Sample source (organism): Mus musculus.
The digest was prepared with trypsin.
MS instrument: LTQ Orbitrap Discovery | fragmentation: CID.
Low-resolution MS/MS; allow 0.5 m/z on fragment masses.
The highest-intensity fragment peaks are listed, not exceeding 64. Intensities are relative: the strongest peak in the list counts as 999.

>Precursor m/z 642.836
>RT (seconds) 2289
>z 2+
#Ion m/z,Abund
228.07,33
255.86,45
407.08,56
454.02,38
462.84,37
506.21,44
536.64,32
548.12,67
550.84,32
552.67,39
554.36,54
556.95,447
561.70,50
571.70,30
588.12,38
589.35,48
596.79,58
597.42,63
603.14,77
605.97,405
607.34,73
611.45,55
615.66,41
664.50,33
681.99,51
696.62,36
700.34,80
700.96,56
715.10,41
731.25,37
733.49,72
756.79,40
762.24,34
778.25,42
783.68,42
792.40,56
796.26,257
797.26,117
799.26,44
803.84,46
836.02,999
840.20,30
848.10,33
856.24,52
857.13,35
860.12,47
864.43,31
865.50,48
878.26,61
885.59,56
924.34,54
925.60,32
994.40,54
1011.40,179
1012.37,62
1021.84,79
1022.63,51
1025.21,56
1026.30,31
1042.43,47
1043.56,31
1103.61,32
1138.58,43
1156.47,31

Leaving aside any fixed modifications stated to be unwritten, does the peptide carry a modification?
Yes. Reportable: carbamidomethylation on the N-terminus.

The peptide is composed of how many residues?
Length: 10 residues.

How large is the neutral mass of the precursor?
1283.657 Da, which is the difference m/z − 1.00728 multiplied by 2.

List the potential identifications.
1. (cam)-DTSKNQFFLK	0.85
2. D(cam)TSKNQFFLK	0.05
The peaks do not settle the modification site.

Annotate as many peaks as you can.
| m/z | ion |
|---|---|
| 255.86 | b2-H2O |
| 407.08 | y3 |
| 556.95 | y9^2 |
| 603.14 | b5 |
| 731.25 | b6 |
| 778.25 | y6-H2O |
| 796.26 | y6 |
| 797.26 | y6 isotope |
| 878.26 | b7 |
| 924.34 | y7 |
| 994.40 | y8-NH3 |
| 1011.40 | y8 |
| 1012.37 | y8 isotope |

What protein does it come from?
Ig heavy chain V region 3-6 (Ighv3-6, P18531), residues 91 to 100 (not unique: other genes encoding it, 12).

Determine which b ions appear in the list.
b5, b6 and b7.